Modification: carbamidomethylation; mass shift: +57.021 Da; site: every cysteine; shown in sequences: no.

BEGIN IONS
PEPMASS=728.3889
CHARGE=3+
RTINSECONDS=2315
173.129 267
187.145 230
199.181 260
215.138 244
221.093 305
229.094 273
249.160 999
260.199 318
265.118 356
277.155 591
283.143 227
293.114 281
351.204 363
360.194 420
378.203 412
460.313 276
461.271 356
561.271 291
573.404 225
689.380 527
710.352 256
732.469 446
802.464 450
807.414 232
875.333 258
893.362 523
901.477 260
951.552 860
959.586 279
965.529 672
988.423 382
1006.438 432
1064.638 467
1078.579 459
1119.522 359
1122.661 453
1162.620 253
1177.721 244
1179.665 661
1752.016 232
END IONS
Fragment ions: y8 951.552 | b8 893.362 | y9 1064.638 | b9 1006.438 | internal TYI-H2O 360.194 | internal TYI 378.203 | b9-H2O 988.423 | b10 1119.522 | y2 260.199 | y4 460.313 | b2 229.094 | b8-H2O 875.333 | y10 1177.721 | y3^2 187.145 | y5 573.404
Top candidate: NNPHNNDSILINTYISIIK
ID confidence: 0.99
Mods: none
Formula: C96H155N27O31
Calculated monoisotopic mass: 2182.1382 Da
Precursor error: +3.0 ppm
Share of listed intensity explained: 37%
Observed mass: 2182.145 Da

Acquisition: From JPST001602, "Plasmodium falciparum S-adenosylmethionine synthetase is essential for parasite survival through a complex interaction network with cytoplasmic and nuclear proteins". The sample: organism: Plasmodium falciparum; strain: NF54; extract: streptavidin pull-down of biotinylated proteins; method: nanoLC-MS/MS Orbitrap Exploris 480 DDA positive mode. Enzyme: trypsin. Fragmentation type: HCD.